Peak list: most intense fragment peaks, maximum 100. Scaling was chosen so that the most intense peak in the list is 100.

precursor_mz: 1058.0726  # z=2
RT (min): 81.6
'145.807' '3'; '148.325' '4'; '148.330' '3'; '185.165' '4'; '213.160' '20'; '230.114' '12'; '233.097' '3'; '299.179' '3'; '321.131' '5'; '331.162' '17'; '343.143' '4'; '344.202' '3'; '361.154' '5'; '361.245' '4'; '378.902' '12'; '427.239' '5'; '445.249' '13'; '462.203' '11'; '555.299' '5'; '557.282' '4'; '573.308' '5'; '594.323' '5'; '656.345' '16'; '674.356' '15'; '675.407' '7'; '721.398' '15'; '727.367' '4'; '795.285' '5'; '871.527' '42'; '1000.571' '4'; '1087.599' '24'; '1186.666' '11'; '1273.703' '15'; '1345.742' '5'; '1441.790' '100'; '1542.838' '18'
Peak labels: y3 +TIK 361.245 | y7 675.407 | y9 +PV 871.527 | y10 +E 1000.571 | y11 +S 1087.599 | y12 +V 1186.666 | y13 +S 1273.703 | y15 +PA 1441.790 | y15^2 721.398 | y16 +T 1542.838 | b2 +IV 213.160 | b3 +M 344.202 | b4 +T 445.249 | b5 +Q 573.308 | b6 +T 674.356 | b4-H2O 427.239 | b5-H2O 555.299 | b6-H2O 656.345 | a2 185.165 | int. TQ 230.114 | int. MT 233.097 | int. TQT 331.162 | int. MTQ-H2O 343.143 | int. MTQ 361.154 | int. MTQT 462.203
Peptide call: IVMTQTPASVSEPVGGTVTIK [confident, 99%]
Formula: C92H159N23O31S
Calculated monoisotopic mass: 2114.1293 Da
Precursor error: +0.6 ppm
Cleavage: one end was not made by the enzyme

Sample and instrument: Species of origin: Homo sapiens. Conditions of this sample: strain: HCC827; material: cell lysate immunoprecipitate; extract: anti-V5 immunoprecipitation, in-gel digest. The protease here was trypsin. Method used for fragmentation: HCD.